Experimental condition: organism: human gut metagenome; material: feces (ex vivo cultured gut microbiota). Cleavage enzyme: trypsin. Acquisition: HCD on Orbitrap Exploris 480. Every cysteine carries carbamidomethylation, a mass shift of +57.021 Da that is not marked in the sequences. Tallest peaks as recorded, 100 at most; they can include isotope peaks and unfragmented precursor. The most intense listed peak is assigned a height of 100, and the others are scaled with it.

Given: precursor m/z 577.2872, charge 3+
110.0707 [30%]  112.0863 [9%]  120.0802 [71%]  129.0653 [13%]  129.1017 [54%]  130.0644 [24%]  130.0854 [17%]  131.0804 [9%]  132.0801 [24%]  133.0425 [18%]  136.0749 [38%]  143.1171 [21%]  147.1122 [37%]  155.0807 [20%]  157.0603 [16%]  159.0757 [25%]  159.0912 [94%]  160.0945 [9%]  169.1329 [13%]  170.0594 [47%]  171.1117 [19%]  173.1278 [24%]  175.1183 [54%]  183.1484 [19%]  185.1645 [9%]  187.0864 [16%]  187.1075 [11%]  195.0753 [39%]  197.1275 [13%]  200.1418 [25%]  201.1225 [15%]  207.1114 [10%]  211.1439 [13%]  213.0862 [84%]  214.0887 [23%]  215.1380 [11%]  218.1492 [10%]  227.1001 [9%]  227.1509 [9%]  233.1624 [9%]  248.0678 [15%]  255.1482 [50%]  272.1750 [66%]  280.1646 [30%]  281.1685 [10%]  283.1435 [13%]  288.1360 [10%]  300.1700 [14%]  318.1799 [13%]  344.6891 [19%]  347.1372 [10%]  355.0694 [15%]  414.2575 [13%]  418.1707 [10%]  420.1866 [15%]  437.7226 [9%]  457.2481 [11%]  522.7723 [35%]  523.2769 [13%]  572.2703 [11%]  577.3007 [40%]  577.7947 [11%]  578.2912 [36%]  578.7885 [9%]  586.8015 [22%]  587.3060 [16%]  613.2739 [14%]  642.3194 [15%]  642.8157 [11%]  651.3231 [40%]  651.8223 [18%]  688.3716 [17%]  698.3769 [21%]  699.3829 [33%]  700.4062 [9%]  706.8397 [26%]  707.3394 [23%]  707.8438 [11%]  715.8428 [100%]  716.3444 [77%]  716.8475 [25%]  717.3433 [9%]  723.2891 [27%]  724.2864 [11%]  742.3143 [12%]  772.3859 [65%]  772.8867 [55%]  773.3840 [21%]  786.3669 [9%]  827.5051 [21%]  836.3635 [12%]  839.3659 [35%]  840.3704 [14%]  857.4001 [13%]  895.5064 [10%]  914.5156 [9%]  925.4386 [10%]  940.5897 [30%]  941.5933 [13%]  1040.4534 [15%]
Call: WLEEQGLADEEVRR 0.99
Modifications: none
Molecular formula: C74H116N22O26
Calculated monoisotopic mass: 1728.8431 Da
Bond coverage: 9 of 13
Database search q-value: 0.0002
Stretches of unproven order: G6-L7, A8-D9, E11-R13
Interpreted peaks: 112.0863 [imm R-NH3], 159.0912 [imm W], 160.0945 [imm W iso1], 175.1183 [y1], 272.1750 [a2], 280.1646 [y4++], 300.1700 [b2], 344.6891 [y5++], 437.7226 [y7++], 522.7723 [y9++], 523.2769 [y9++ iso1], 586.8015 [y10++], 587.3060 [y10++ iso1], 642.3194 [y11-H2O++], 642.8157 [y11-H2O++ iso1], 651.3231 [y11++], 651.8223 [y11++ iso1], 688.3716 [y5], 706.8397 [y12-H2O++], 707.3394 [y12-H2O++ iso1], 707.8438 [y12-H2O++ iso2], 715.8428 [y12++], 716.3444 [y12++ iso1], 716.8475 [y12++ iso2], 717.3433 [y12++ iso3], 772.3859 [y13++], 772.8867 [y13++ iso1], 773.3840 [y13++ iso2], 786.3669 [y6-NH3], 857.4001 [y7-NH3]